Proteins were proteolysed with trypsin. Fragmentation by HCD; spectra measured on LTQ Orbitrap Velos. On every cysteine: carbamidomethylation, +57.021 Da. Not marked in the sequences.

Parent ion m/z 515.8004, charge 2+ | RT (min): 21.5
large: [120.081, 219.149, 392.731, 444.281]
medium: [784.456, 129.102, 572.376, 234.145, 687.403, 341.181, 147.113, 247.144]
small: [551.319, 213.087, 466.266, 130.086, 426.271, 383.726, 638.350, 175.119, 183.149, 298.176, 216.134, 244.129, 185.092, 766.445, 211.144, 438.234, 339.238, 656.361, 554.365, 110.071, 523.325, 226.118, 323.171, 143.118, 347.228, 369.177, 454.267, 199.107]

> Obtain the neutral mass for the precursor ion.
1029.586 Da; that is (m/z − 1.00728) times 2.

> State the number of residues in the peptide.
9 residues in total.

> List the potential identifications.
VFPDKPISK
Estimated confidence: secure

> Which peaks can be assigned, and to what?
120.08 F immonium, 129.10 y1-H2O, 130.09 y1-NH3, 147.11 y1, 183.15 int PI-CO, 185.09 int PD-CO, 211.14 int PI, 213.09 int PD, 216.13 y2-H2O, 219.15 a2, 234.15 y2, 244.13 int DK, 247.14 b2, 298.18 int PIS, 339.24 int KPI, 341.18 int PDK, 347.23 y3, 383.73 y7-H2O²⁺, 392.73 y7²⁺, 426.27 y4-H2O, 438.23 int PDKP, 444.28 y4, 454.27 int DKPI, 466.27 y8²⁺, 551.32 int PDKPI, 554.37 y5-H2O, 572.38 y5, 638.35 int PDKPIS, 687.40 y6, 766.45 y7-H2O, 784.46 y7

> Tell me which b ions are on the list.
b2.